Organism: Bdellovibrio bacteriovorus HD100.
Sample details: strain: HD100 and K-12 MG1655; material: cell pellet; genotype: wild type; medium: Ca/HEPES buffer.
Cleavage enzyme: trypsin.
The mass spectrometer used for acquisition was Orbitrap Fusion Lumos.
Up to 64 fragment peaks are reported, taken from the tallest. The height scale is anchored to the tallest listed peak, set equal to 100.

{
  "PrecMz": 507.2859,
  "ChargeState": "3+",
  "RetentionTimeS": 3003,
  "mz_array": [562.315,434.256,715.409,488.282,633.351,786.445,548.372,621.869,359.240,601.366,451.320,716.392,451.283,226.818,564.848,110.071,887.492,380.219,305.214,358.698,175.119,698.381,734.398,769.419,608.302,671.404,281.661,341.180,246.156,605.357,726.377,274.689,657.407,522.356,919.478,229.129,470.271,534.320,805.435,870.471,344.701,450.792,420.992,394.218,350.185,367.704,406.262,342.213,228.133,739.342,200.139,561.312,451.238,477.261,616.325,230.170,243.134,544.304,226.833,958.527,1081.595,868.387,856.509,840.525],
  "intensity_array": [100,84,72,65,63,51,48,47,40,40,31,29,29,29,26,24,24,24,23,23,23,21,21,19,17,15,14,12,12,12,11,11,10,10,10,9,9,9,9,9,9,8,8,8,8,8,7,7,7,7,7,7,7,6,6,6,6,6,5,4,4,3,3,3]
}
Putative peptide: [TMTpro]-EQATANLEIAR
Assignment confidence: very high, 99%
PTMs: a TMTpro tag on the N-terminus
Calculated mass: 1518.8327 Da
Precursor mass error: +2.1 ppm
Backbone bonds with an ion: 10 of 10
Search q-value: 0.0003
From protein: Uncharacterized protein (Bd2697, Q6MJS2)
Protein positions: 312-322
Labelled peaks:
mz,ion
175.12,y1+
200.14,int NL-CO
228.13,int NL
229.13,y2-NH3+
243.13,int LE
246.16,y2+
305.21,tag ion
342.21,y3-NH3+
359.24,y3+
406.26,a1+
434.26,b1+
470.27,y4-H2O+
488.28,y4+
534.32,a2+
544.30,b2-H2O+
562.32,b2+
601.37,y5+
605.36,a3+
616.33,b3-NH3+
633.35,b3+
698.38,y6-NH3+
715.41,y6+
716.39,b4-H2O+
734.40,b4+
769.42,y7-NH3+
786.45,y7+
805.44,b5+
870.47,y8-NH3+
887.49,y8+
919.48,b6+
958.53,y9+